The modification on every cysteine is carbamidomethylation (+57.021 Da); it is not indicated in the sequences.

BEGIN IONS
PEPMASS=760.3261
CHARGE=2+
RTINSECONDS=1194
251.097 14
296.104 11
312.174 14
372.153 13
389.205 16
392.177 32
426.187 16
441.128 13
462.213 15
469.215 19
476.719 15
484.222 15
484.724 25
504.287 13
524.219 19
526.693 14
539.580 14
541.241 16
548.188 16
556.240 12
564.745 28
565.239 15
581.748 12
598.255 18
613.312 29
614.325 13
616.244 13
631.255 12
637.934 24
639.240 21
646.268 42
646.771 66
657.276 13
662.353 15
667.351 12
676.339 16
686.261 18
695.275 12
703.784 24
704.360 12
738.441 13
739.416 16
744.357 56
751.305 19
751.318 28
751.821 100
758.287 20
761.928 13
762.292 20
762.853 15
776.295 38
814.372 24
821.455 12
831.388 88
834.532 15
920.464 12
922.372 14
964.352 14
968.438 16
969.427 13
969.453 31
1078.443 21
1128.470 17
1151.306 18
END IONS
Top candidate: LDYCHSMGIMHR
Confidence: almost certain, 99%
PTMs: only the fixed ones | Molecular formula: C63H98N20O18S3 | Theoretical neutral mass: 1518.6530 Da | Intensity explained: 52% | Cleavages seen: 9 of 11 | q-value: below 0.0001 | Precursor neutral mass: 1518.638 Da
Fragment assignments:
m/z 312.174: y2
m/z 613.312: y5
m/z 744.357: y6
m/z 831.388: y7
m/z 968.438: y8
m/z 484.724: y8++
m/z 1128.470: y9
m/z 564.745: y9++
m/z 646.268: y10++
m/z 703.784: y11++
m/z 392.177: b3
m/z 776.295: b6
m/z 964.352: b8
m/z 426.187: y3-NH3
m/z 814.372: y7-NH3
m/z 695.275: y11-NH3++
m/z 758.287: b6-H2O
m/z 751.318: prec-H2O++
m/z 751.821: prec-NH3++
m/z 548.188: int(YCHS)
m/z 646.771: y10++ iso1

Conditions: Recorded for this sample: organism: Macaca fascicularis; material: sperm. Protein cleavage by trypsin. Mass spectrometer used: timsTOF Pro.